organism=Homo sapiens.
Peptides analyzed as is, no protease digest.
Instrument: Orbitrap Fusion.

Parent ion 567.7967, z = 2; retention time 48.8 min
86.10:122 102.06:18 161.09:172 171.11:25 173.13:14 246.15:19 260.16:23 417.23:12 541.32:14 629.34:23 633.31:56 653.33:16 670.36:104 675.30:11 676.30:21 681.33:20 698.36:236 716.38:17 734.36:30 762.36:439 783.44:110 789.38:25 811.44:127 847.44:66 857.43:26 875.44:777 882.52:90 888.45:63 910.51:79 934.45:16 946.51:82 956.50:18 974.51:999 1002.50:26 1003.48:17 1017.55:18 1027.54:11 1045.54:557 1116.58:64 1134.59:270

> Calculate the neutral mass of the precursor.
Neutral mass = 2 × (m/z − 1.00728) = 1133.579 Da.

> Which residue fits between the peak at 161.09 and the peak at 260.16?
The match is valine (V): gap 99.07, residue mass 99.07.

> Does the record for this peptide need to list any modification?
Yes. What should be reported: oxidation on M2.

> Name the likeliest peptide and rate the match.
RM(+15.99)ISEELVAA
Assignment confidence: 99%
Lower-ranked matches: none found

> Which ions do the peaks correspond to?
161.09  y2
260.16  y3
417.23  b3
633.31  b5
762.36  b6
875.44  b7
974.51  b8
1045.54  b9
698.36  b6-CH4SO
811.44  b7-CH4SO
857.43  b7-H2O
910.51  b8-CH4SO
956.50  b8-H2O
1027.54  b9-H2O
734.36  a6
847.44  a7
946.51  a8
1017.55  a9
1134.59  p
171.11  VA internal
86.10  imm L/I
102.06  imm E

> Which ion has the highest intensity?
m/z 974.51 is assigned as b8, that is, the first 8 residues (RMISEELV), charge 1+.